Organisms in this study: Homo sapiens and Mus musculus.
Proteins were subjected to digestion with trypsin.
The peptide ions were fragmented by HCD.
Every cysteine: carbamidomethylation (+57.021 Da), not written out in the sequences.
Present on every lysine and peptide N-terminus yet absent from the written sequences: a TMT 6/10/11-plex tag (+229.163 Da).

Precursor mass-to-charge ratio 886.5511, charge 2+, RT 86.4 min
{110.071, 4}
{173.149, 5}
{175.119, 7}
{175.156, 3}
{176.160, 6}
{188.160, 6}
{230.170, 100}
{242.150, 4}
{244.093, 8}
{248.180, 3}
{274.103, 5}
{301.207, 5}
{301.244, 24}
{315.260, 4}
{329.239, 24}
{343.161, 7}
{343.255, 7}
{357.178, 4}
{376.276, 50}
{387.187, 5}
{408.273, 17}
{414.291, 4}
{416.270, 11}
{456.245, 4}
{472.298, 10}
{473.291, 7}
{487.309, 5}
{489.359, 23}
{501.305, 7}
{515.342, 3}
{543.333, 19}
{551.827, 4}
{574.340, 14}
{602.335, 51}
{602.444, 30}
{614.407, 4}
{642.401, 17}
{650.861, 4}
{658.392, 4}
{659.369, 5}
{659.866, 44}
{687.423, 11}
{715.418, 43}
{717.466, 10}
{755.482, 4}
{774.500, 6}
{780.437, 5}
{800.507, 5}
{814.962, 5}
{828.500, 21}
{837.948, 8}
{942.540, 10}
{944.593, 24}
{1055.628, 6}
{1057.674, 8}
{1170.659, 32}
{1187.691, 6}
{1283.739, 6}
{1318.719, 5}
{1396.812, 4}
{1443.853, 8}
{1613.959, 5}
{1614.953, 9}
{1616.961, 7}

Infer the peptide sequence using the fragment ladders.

The neutral mass of the precursor (m/z 886.5511, 2+) is 1771.088 Da.

Reading from the C-terminal end, the y series starts at water plus a proton (19.018):
y1 376.276: +357.258 = K(+229.16)
y2 489.359: +113.083 = L/I
y3 602.444: +113.085 = L/I
y4 717.466: +115.022 = D
y? 944.593: +227.127 = a gap consistent with A + R, or L/I + N, or Q + V
y? 1057.674: +113.081 = L/I
y? 1443.853: +386.179 = a stretch that the mass alone does not identify
From the last y ion up to MH+: 328.24 = V with the terminal +229.16

b series (read from the N-terminus; start 1.007, a proton):
b1 329.239: +328.232 = V with the terminal +229.16
b2 416.270: +87.031 = S
b3 473.291: +57.021 = G
b4 602.335: +129.044 = E
b5 715.418: +113.083 = L/I
b6 828.500: +113.082 = L/I
b? 942.540: +114.040 = perhaps N, or G + G
b? 1055.628: +113.088 = L/I
b? 1170.659: +115.031 = D
b? 1283.739: +113.080 = L/I
b? 1396.812: +113.073 = L/I
Whole peptide (MH+, less water) minus the last b ion: 357.27 = K(+229.16)

So far the sequence reads VSGELL(114.040 Da)LDLLK, with masses in place of the unread parts. L is written for L/I.

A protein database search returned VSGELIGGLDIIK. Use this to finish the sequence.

The gap of 114.040 is GG, calculated 114.043.
Calculated mass 1771.086 Da; observed 1771.088 Da.

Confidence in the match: high
Labelled peaks:
376.28 y1+
489.36 y2+
602.44 y3+
717.47 y4+
944.59 y7+
1057.67 y8+
1443.85 y12+
329.24 b1+
416.27 b2+
473.29 b3+
602.34 b4+
715.42 b5+
828.50 b6+
942.54 b8+
1055.63 b9+
1170.66 b10+
1283.74 b11+
1396.81 b12+
301.24 a1+
574.34 a4+
687.42 a5+
800.51 a6+
274.10 SGE internal
343.16 GGLD internal
387.19 SGEL internal
230.17 intact tag